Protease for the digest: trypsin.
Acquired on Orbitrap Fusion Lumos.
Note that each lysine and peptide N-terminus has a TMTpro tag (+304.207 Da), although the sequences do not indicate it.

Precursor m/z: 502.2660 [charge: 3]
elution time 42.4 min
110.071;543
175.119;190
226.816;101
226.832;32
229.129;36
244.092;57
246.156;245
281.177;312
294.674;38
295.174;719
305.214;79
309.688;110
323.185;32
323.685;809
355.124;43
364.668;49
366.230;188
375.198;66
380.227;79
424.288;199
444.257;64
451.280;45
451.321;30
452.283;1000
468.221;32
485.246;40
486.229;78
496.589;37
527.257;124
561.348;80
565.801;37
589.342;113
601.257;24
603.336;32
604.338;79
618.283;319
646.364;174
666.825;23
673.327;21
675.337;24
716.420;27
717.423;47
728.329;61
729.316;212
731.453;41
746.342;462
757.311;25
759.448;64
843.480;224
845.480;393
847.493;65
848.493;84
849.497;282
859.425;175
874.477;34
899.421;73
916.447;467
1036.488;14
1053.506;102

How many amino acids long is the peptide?
A total of 10 residues.

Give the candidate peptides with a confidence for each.
FHGLQDQEAR
Chance of being right: 99%

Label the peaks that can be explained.
110.07 -> immonium H, 175.12 -> y1+, 229.13 -> y2-NH3+, 244.09 -> int QD, 246.16 -> y2+, 295.17 -> b2++, 305.21 -> whole tag, 323.69 -> b3++, 364.67 -> y6-H2O++, 375.20 -> y3+, 380.23 -> b4++, 424.29 -> a1+, 444.26 -> b5++, 452.28 -> b1+, 485.25 -> y4-H2O+, 486.23 -> y4-NH3+, 496.59 -> parent-NH3+++, 527.26 -> y9++, 561.35 -> a2+, 565.80 -> b7++, 589.34 -> b2+, 601.26 -> y5-NH3+, 618.28 -> y5+, 646.36 -> b3+, 728.33 -> y6-H2O+, 729.32 -> y6-NH3+, 731.45 -> a4+, 746.34 -> y6+, 759.45 -> b4+, 859.43 -> y7+, 899.42 -> y8-NH3+, 916.45 -> y8+, 1036.49 -> y9-NH3+, 1053.51 -> y9+

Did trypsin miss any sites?
No missed cleavages.

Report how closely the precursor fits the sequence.
The calculated m/z is 502.2658, so the error is +0.5 ppm.

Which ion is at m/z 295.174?
The peak at m/z 295.174 comes from b2++, that is, the first 2 residues (FH), charge 2+.

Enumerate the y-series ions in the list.
y1, y2, y3, y5, y6, y7, y8 and y9.